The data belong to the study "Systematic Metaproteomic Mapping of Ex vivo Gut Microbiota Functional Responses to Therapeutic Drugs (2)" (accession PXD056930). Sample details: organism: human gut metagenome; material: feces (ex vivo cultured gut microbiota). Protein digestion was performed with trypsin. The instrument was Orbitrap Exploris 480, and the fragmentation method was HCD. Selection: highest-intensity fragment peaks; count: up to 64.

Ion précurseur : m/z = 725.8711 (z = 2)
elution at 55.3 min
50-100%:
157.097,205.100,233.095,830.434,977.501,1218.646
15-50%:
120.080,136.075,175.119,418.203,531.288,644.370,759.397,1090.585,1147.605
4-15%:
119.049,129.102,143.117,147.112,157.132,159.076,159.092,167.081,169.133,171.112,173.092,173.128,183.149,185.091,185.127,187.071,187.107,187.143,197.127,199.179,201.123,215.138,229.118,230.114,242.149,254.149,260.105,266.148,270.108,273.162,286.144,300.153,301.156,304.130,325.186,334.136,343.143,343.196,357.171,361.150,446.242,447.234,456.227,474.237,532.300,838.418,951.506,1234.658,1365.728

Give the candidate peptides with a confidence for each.
TMAGLFADLIGADR [99%]

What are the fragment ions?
{"imm F": 120.080, "internal GL-CO": 143.117, "internal AD-CO": 159.076, "internal GL": 171.112, "y(1)": 175.119, "internal AD": 187.071, "internal DL-CO": 201.123, "a(2)": 205.100, "internal DL": 229.118, "b(2)": 233.095, "internal AGL": 242.149, "internal MAG": 260.105, "internal ADL": 300.153, "b(3)": 304.130, "internal FAD": 334.136, "b(4)-H2O": 343.143, "b(4)": 361.150, "y(4)": 418.203, "a(5)": 446.242, "b(5)-H2O": 456.227, "b(5)": 474.237, "y(5)": 531.288, "y(6)": 644.370, "y(7)": 759.397, "y(8)": 830.434, "y(9)": 977.501, "y(10)": 1090.585, "y(11)": 1147.605, "y(12)": 1218.646}